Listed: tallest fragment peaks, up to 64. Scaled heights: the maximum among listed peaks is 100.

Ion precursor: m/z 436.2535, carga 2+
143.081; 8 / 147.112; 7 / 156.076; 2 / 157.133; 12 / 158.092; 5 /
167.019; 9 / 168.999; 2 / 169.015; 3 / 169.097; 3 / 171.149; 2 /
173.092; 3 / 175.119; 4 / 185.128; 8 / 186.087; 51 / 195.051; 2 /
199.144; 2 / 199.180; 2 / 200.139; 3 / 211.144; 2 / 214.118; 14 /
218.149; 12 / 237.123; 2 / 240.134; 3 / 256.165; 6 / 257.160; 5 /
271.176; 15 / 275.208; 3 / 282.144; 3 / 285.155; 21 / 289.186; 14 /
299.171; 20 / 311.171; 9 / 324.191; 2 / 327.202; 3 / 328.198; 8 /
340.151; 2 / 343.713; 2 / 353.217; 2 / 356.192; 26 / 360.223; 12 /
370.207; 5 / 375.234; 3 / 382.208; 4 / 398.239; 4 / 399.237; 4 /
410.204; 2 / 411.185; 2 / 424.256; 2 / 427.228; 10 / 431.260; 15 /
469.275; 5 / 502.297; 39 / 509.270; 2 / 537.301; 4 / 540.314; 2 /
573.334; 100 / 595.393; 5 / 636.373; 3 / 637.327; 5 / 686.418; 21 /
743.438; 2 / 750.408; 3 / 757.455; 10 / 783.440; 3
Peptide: (+43.01)-AAIAAAAAAK
Reliability: high, 85%
Other candidates: n/a
Chemical formula: C37H66N12O12 | Calculated monoisotopic mass: 870.4923 Da | Precursor mass error: +0.2 ppm | Bond coverage: 9 of 9 | Measured neutral mass: 870.492 Da
Interpreted peaks:
143.081; 8 [int. AA] / 147.112; 7 [y1] / 156.076; 2 [n/a] / 157.133; 12 [int. AI-28] / 158.092; 5 [a2] /
167.019; 9 [n/a] / 168.999; 2 [n/a] / 169.015; 3 [n/a] / 169.097; 3 [n/a] / 171.149; 2 [n/a] /
173.092; 3 [n/a] / 175.119; 4 [n/a] / 185.128; 8 [int. AI] / 186.087; 51 [b2] / 195.051; 2 [n/a] /
199.144; 2 [n/a] / 199.180; 2 [n/a] / 200.139; 3 [y2-18] / 211.144; 2 [n/a] / 214.118; 14 [int. AAA] /
218.149; 12 [y2] / 237.123; 2 [n/a] / 240.134; 3 [n/a] / 256.165; 6 [int. AIA] / 257.160; 5 [n/a] /
271.176; 15 [a3] / 275.208; 3 [n/a] / 282.144; 3 [n/a] / 285.155; 21 [int. AAAA] / 289.186; 14 [y3] /
299.171; 20 [b3] / 311.171; 9 [n/a] / 324.191; 2 [n/a] / 327.202; 3 [int. AIAA] / 328.198; 8 [n/a] /
340.151; 2 [n/a] / 343.713; 2 [y8^2] / 353.217; 2 [n/a] / 356.192; 26 [n/a] / 360.223; 12 [y4] /
370.207; 5 [b4] / 375.234; 3 [n/a] / 382.208; 4 [n/a] / 398.239; 4 [n/a] / 399.237; 4 [n/a] /
410.204; 2 [n/a] / 411.185; 2 [n/a] / 424.256; 2 [n/a] / 427.228; 10 [n/a] / 431.260; 15 [y5] /
469.275; 5 [n/a] / 502.297; 39 [y6] / 509.270; 2 [n/a] / 537.301; 4 [n/a] / 540.314; 2 [n/a] /
573.334; 100 [y7] / 595.393; 5 [n/a] / 636.373; 3 [n/a] / 637.327; 5 [n/a] / 686.418; 21 [y8] /
743.438; 2 [n/a] / 750.408; 3 [n/a] / 757.455; 10 [y9] / 783.440; 3 [n/a]

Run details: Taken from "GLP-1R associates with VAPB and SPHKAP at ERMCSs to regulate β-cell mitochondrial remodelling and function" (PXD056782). Sample from Rattus norvegicus. The study asks how the activated GLP-1 receptor in pancreatic beta cells links to mitochondrial remodelling. Anti-FLAG co-immunoprecipitates from rat INS-1 832/3 cells stably expressing SNAP/FLAG-tagged human GLP-1R were analysed by label-free LC-MS/MS to define receptor interactors under vehicle versus brief agonist stimulation. Peptides were produced with trypsin as the protease. The peptide ions were fragmented by HCD; the mass spectrometer was Q Exactive.